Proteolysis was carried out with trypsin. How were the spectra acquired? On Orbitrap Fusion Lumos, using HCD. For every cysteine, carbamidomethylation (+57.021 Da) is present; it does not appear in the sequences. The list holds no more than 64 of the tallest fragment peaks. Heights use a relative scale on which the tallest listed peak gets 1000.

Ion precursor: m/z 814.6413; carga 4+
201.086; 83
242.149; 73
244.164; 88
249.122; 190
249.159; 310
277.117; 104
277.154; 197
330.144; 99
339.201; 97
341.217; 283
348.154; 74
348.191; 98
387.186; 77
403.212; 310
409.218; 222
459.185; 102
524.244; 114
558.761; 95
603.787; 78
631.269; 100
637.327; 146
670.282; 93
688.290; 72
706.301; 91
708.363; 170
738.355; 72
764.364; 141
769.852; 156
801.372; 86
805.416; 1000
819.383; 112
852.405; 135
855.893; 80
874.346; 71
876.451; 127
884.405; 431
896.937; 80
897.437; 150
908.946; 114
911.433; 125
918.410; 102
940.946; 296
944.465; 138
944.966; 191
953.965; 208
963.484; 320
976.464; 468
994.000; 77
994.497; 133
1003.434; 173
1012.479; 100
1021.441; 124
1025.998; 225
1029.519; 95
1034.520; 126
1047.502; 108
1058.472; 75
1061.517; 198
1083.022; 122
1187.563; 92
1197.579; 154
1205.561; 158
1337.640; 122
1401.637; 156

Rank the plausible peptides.
EFAEATGIDSLAVAIGTAHGM[+15.9949]YASAPALDFSR - 99%

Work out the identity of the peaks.
y3: 409.218
y4: 524.244
y5: 637.327
y6: 708.363
y7: 805.416
y7 2+: 403.212
y8: 876.451
y9: 963.484
y10: 1034.520
y11: 1197.579
y13: 1401.637
y14 2+: 769.852
y16 2+: 855.893
y17 2+: 884.405
y18 2+: 940.946
y19 2+: 976.464
y20 2+: 1025.998
y21 2+: 1061.517
b2: 277.117
b3: 348.154
b7: 706.301
b8: 819.383
b10: 1021.441
b12: 1205.561
y13-CH4SO: 1337.640
y17-CH4SO 2+: 852.405
y18-CH4SO 2+: 908.946
y19-CH4SO 2+: 944.465
y20-CH4SO 2+: 994.000
y21-CH4SO 2+: 1029.519
b3-H2O: 330.144
b4-H2O: 459.185
b6-H2O: 631.269
b7-H2O: 688.290
b8-H2O: 801.372
b10-H2O: 1003.434
a2: 249.122
int AE: 201.086
int AVA: 242.149
int VAIG: 341.217
int TGID: 387.186
y19-CH4SO 2+ isotope: 944.966
y20-CH4SO 2+ isotope: 994.497

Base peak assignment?
m/z 805.416 represents y7, namely the last 7 residues (PALDFSR), charge 1+.

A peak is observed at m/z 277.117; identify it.
The ion b2 gives the peak at m/z 277.117; it corresponds to the first 2 residues (EF), charge 1+.